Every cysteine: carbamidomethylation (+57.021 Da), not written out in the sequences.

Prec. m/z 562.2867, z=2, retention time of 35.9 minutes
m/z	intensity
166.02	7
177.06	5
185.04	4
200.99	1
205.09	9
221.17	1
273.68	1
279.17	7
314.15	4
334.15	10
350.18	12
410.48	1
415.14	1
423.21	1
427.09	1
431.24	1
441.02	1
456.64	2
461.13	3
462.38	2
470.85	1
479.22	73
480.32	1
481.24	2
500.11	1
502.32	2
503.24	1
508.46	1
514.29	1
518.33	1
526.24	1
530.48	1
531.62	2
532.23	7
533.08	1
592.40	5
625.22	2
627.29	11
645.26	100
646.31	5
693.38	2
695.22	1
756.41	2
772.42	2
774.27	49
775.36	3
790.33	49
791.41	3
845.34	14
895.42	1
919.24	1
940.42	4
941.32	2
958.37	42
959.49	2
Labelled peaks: 166.02 = y1; 279.17 = y2; 350.18 = y3; 479.22 = y4; 592.40 = y5; 790.33 = y7; 205.09 = b2; 334.15 = b3; 532.23 = b5; 645.26 = b6; 774.27 = b7; 845.34 = b8; 958.37 = b9; 461.13 = y4-H2O; 627.29 = b6-H2O; 756.41 = b7-H2O; 940.42 = b9-H2O; 177.06 = a2; 480.32 = y4 M+1; 533.08 = b5 M+1; 646.31 = b6 M+1; 775.36 = b7 M+1; 791.41 = y7 M+1; 941.32 = b9-H2O M+1; 959.49 = b9 M+1
First choice: GFEPTLEALF (99%)
Modified residues: none; Formula: C54H78N10O16; Calculated monoisotopic mass: 1122.5597 Da; Error: -0.8 ppm; Explained intensity: 90%; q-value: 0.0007; Protein match: Apolipoprotein B-100 (APOB, P04114); Position in protein: 696-705; Neutral mass: 1122.559 Da; Peptide ends: one end was not made by the enzyme; Order taken from the database: G1-F2, P4-T5

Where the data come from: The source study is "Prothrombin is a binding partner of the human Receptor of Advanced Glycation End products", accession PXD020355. The sample was taken from Homo sapiens. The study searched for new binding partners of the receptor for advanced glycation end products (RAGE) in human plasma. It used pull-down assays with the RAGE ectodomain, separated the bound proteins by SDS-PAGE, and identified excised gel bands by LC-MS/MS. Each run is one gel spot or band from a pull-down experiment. Sample details: material: plasma; extract: pull-down eluate, SDS-PAGE gel band, trypsin and chymotrypsin in-gel digest; fraction: gel spot 60. Peptides were generated by digestion with trypsin. Setup: LTQ Orbitrap, CID. Fragment masses are of low resolution, good to about 0.5 m/z.